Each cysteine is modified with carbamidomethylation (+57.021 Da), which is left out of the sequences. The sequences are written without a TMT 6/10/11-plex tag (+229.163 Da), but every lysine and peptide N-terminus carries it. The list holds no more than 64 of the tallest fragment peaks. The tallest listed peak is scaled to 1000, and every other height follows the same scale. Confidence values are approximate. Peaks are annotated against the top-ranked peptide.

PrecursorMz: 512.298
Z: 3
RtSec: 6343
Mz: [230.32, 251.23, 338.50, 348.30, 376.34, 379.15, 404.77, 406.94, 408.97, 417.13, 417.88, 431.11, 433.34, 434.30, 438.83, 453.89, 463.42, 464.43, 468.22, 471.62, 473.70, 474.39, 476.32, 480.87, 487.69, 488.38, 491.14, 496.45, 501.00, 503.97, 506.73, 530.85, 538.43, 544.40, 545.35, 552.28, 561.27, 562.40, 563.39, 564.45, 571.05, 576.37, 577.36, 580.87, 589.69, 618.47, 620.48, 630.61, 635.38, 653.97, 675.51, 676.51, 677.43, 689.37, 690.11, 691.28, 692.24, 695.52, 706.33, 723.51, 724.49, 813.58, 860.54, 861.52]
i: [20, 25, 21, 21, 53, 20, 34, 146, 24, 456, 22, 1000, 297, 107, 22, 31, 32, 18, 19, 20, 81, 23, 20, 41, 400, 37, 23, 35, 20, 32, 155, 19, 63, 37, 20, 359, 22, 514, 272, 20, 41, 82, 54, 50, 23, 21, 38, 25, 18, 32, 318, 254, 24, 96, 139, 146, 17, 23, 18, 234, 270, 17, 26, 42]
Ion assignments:
376.34: y1
433.34: y2
562.40: y3
675.51: y4
406.94: y5(2+)
576.37: b3
723.51: b4
860.54: b5
431.11: b5(2+)
487.69: b6(2+)
552.28: b7(2+)
506.73: parent-H2O(3+)
434.30: y2 isotope
Candidate peptides:
* AFQFHLEGK | 0.99
PTMs: only the fixed ones
Monoisotopic mass: 1533.8709 Da
Explained intensity: 56%
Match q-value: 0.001
From protein: AT-rich interactive domain-containing protein 5B (ARID5B, Q14865)
Location: 24-32
Taxon: Homo sapiens
Neutral mass: 1533.872 Da

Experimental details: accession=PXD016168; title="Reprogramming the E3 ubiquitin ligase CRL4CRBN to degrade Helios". Derived from Homo sapiens. Sample details: run type: fraction series; strain: Jurkat; material: cells; health: T-cell acute lymphoblastic leukemia cell line; time: 4 hours; tmt channels: vehicle (DMSO) x3, ALV1 1 µM, ALV2 1 µM; fraction: 20. Proteolytic enzyme: trypsin. MS instrument: Orbitrap Fusion Lumos | fragmentation: CID. Fragment m/z values are accurate only to about 0.5.